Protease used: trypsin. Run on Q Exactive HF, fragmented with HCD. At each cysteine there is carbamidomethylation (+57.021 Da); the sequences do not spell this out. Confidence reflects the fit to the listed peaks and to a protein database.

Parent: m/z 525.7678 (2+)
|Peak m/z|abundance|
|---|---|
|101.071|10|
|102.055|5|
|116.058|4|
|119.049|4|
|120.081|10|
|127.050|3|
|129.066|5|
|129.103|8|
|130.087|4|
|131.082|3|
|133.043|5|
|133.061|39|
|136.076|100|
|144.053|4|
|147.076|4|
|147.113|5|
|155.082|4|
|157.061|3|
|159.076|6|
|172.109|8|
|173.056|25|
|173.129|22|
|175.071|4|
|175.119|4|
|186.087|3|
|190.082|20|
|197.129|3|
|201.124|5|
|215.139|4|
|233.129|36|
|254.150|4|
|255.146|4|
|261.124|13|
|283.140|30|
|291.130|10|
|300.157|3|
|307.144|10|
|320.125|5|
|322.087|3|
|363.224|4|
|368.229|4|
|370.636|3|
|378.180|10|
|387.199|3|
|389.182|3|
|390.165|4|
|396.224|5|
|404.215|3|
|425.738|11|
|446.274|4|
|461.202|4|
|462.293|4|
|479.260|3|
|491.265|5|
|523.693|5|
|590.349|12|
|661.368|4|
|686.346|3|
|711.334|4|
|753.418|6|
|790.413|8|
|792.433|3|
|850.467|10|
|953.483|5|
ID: PYEAVIACK
Reliability: 99%
Molecular formula: C47H75N11O14S; Matched intensity: 41%; Bond coverage: 8 of 8; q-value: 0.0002; Observed mass: 1049.521 Da; Residues the ladder does not order: none
Explained peaks: {"147.11": "y1", "307.14": "y2", "378.18": "y3", "491.27": "y4", "661.37": "y6", "790.41": "y7", "953.48": "y8", "261.12": "b2", "390.17": "b3", "461.20": "b4", "129.10": "y1-H2O", "130.09": "y1-NH3", "387.20": "y7-NH3++", "233.13": "a2", "300.16": "int(EAV)", "102.06": "Imm-E", "133.04": "Imm-C(cam)", "136.08": "Imm-Y"}